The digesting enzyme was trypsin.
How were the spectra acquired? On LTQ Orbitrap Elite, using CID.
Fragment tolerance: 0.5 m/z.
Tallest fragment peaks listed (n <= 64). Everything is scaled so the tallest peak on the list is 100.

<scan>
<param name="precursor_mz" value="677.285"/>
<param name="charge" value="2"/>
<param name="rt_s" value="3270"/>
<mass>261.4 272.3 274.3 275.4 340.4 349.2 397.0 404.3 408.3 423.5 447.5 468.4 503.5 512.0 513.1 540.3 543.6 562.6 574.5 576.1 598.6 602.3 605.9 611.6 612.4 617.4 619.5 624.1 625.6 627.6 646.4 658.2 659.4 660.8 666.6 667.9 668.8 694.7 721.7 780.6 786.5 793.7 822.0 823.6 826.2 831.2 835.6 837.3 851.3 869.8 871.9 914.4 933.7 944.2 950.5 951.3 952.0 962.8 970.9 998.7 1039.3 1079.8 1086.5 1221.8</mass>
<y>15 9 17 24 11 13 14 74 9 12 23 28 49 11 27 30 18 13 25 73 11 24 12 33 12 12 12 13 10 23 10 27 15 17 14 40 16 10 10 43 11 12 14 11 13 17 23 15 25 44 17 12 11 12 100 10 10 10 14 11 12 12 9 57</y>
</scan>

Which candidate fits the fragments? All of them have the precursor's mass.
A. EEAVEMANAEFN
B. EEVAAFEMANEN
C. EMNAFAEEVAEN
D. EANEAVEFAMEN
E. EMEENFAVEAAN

Answer: E

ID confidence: firm
Identified fragments: 261.4: b2; 275.4: y3; 404.3: y4; 503.5: y5; 574.5: y6; 667.9: parent-H2O++; 721.7: y7; 780.6: b6; 835.6: y8; 950.5: b8; 1221.8: b11